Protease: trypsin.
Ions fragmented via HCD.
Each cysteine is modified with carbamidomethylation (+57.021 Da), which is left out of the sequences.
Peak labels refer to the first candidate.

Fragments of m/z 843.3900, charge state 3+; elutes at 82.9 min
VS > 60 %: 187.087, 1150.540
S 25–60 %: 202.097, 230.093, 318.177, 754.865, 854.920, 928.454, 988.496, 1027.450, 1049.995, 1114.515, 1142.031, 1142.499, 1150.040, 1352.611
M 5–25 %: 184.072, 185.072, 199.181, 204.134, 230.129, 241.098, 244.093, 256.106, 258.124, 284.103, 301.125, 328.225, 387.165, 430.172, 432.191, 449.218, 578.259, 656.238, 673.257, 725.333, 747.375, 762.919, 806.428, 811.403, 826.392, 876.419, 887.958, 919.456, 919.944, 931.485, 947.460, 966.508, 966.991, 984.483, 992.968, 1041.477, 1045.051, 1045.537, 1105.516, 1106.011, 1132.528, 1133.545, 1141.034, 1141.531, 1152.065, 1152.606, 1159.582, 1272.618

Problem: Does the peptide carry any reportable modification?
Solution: Yep: carbamylation on the N-terminus.

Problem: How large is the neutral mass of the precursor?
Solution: First m/z − 1.00728, then × 3: 2527.148 Da.

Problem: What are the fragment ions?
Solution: a1 (202.097) | y2 (204.134) | b1 (230.093) | internal EN (244.093) | b2 (301.125) | y3 (318.177) | b3 (430.172) | y4-NH3 (432.191) | y4 (449.218) | y5 (578.259) | b5-NH3 (656.238) | b5 (673.257) | y6 (725.333) | y13²⁺ (754.865) | y14²⁺ (811.403) | y15²⁺ (854.920) | y16-H2O²⁺ (919.456) | y16-NH3²⁺ (919.944) | y16²⁺ (928.454) | y17²⁺ (992.968) | y9 (1027.450) | y18-NH3²⁺ (1041.477) | y18²⁺ (1049.995) | y19-H2O²⁺ (1105.516) | y19-H2O²⁺ 13C (1106.011) | y19²⁺ (1114.515) | y20-H2O²⁺ (1141.034) | y20-NH3²⁺ (1141.531) | y20-NH3²⁺ 13C (1142.031) | y20²⁺ (1150.040) | y20²⁺ 13C (1150.540) | y12 (1352.611)

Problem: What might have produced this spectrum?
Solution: {"[Carbamyl]-WAENEFSLRPIDSNTFEMNGK": "99%"}

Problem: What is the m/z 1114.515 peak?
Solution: The peak at m/z 1114.515 comes from y19²⁺, that is, the last 19 residues (ENEFSLRPIDSNTFEMNGK), charge 2+.

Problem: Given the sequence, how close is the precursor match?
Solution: The deviation from the calculated m/z of 843.3885 is +1.7 ppm.